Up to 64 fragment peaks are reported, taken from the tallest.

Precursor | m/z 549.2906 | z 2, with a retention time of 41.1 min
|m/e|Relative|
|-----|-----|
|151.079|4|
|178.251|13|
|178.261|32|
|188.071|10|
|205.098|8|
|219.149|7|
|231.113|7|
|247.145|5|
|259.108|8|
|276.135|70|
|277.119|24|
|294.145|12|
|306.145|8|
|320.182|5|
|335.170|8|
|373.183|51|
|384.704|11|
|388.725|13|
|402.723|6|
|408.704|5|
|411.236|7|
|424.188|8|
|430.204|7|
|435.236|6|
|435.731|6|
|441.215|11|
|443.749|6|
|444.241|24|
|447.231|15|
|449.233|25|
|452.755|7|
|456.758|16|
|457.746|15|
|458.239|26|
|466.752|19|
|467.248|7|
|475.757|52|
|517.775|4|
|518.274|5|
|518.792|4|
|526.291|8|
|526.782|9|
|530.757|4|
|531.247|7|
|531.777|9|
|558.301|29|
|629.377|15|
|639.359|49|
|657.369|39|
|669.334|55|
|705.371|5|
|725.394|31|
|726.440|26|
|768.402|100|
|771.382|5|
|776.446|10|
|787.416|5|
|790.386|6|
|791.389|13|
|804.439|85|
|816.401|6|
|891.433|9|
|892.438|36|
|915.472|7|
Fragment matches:
294.145 y2
441.215 y3
725.394 y6
373.183 b3
430.204 b4
558.301 b5
657.369 b6
804.439 b7
402.723 b7²⁺
466.752 b8²⁺
276.135 y2-H2O
277.119 y2-NH3
424.188 y3-NH3
639.359 b6-H2O
320.182 b6-H2O²⁺
787.416 b7-NH3
915.472 b8-NH3
457.746 b8-H2O²⁺
458.239 b8-NH3²⁺
629.377 a6
776.446 a7
Possible identities: {"RTDGKVFQF": "99%"}
Mods: none
Molecular formula: C50H76N14O14
Calculated mass: 1096.5665 Da
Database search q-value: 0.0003
Protein: Large ribosomal subunit protein eL24 (RPL24, P83731)
Protein positions: 23-31
Organism: Homo sapiens
Stretches of unproven order: R1-D3

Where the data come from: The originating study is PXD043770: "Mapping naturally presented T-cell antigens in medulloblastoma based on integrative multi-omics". Sample: Homo sapiens. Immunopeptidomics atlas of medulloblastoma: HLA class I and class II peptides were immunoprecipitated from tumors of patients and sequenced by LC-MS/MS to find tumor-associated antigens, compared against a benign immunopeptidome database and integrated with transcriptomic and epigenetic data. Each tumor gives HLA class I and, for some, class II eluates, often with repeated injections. Sample conditions: material: brain tumor tissue; clinical group: medulloblastoma; extract: HLA class I immunoprecipitation (W6/32). The samples were not digested with a protease. Fragmentation was carried out by CID, with Orbitrap Fusion Lumos as the instrument.